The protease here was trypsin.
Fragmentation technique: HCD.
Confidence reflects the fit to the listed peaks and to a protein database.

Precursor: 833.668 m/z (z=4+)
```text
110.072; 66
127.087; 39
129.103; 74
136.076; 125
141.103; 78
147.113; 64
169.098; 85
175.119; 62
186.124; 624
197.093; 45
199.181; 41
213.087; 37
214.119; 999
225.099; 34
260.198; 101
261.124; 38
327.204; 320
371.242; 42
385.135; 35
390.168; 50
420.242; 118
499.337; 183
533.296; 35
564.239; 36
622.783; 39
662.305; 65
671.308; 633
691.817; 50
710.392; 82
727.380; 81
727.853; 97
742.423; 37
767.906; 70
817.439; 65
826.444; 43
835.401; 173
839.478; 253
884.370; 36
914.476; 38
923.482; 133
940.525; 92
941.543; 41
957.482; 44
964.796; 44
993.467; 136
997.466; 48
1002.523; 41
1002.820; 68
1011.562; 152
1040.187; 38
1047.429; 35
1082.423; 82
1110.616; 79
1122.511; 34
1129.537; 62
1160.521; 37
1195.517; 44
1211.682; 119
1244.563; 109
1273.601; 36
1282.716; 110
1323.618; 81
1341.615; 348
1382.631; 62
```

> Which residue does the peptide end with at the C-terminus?
Arginine, symbol R.

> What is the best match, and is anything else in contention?
  NVIIWGNHSSSQYPDVN(deam)HATVATPAGDKPVR: confident, 98%

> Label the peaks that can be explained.
175.119 (y1) | 371.242 (y3) | 186.124 (y3^2) | 499.337 (y4) | 742.423 (y7) | 839.478 (y8) | 420.242 (y8^2) | 940.525 (y9) | 1011.562 (y10) | 1211.682 (y12) | 1282.716 (y13) | 710.392 (y14^2) | 767.906 (y15^2) | 817.439 (y16^2) | 923.482 (y18^2) | 964.796 (y27^3) | 1040.187 (y29^3) | 214.119 (b2) | 327.204 (b3) | 914.476 (y18-H2O^2) | 197.093 (b2-NH3) | 141.103 (int. PA-CO) | 169.098 (int. PA) | 213.087 (int. PD) | 225.099 (int. HS) | 261.124 (int. YP) | 564.239 (int. PDVN(deam)H) | 110.072 (imm. H) | 136.076 (imm. Y)

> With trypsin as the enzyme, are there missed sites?
No, none.

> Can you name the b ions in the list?
b2 and b3.

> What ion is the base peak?
m/z 214.119 is labelled b2, which refers to the first 2 residues (NV), charge 1+.